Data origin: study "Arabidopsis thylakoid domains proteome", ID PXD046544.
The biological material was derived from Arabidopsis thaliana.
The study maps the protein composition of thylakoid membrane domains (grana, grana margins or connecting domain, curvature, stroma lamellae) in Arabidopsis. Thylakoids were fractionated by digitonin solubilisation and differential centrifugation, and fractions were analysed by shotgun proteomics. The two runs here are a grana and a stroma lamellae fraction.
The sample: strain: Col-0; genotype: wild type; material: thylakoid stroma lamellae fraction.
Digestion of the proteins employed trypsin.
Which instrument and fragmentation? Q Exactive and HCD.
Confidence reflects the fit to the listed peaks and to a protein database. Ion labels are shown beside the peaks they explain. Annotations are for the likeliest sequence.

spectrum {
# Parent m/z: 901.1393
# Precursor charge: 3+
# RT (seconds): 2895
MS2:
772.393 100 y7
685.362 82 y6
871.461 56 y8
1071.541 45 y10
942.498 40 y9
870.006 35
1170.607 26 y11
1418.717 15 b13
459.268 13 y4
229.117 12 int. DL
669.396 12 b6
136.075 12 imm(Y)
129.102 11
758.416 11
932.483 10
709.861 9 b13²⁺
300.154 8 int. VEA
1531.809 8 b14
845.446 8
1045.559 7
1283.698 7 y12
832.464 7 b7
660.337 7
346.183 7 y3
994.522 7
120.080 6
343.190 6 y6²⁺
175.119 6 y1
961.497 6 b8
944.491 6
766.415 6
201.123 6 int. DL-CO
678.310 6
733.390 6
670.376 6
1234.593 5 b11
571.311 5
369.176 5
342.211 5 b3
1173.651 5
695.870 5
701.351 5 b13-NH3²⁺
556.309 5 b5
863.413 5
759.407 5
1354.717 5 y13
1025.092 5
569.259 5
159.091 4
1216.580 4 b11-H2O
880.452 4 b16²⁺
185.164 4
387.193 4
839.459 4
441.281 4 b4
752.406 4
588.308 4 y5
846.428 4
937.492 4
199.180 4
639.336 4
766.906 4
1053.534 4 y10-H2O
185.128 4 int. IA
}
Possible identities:
1. VNKVDLYEN[+0.9840]GTIAIVEAVSPELGNR	0.95
Mods: deamidation on N9
Formula: C118H193N31O41
Calculated monoisotopic mass: 2700.3970 Da
Mass error: -0.4 ppm
Bonds covered: 19 of 24
Observed mass: 2700.396 Da